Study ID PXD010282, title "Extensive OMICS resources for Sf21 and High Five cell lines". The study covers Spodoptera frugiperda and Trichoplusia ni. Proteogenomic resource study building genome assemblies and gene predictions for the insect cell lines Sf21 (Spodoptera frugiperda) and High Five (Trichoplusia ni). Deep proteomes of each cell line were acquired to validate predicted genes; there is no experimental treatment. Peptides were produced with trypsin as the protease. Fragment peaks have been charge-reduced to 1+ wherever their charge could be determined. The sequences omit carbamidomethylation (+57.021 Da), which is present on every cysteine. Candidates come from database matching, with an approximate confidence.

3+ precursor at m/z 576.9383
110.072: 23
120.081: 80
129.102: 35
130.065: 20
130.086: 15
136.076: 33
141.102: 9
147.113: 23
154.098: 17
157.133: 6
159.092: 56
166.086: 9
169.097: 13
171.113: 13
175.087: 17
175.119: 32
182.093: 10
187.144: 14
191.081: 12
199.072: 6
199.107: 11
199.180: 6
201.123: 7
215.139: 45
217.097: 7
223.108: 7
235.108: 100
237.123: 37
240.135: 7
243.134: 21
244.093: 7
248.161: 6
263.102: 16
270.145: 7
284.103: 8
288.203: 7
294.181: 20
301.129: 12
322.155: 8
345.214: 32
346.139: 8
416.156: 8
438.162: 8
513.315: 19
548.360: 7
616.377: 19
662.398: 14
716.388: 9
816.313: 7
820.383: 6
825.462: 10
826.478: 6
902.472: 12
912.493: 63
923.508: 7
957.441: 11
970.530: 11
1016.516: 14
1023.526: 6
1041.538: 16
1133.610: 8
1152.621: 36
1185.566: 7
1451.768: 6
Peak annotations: y1 at 147.11, y2 at 248.16, y3 at 345.21, y6 at 716.39, y7 at 902.47, y8 at 1016.52, b2 at 263.10, y1-H2O at 129.10, y1-NH3 at 130.09, y9-NH3 at 1185.57, b3-H2O at 346.14, a2 at 235.11, internal NWD at 416.16, immonium F at 120.08, immonium Y at 136.08, immonium W at 159.09
Rank 1: DFTYWNWDQKPTK - 99%
Molecular formula: C82H109N19O23
Monoisotopic mass: 1727.7944 Da
Error: -0.8 ppm
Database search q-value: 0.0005
Measured neutral mass: 1727.793 Da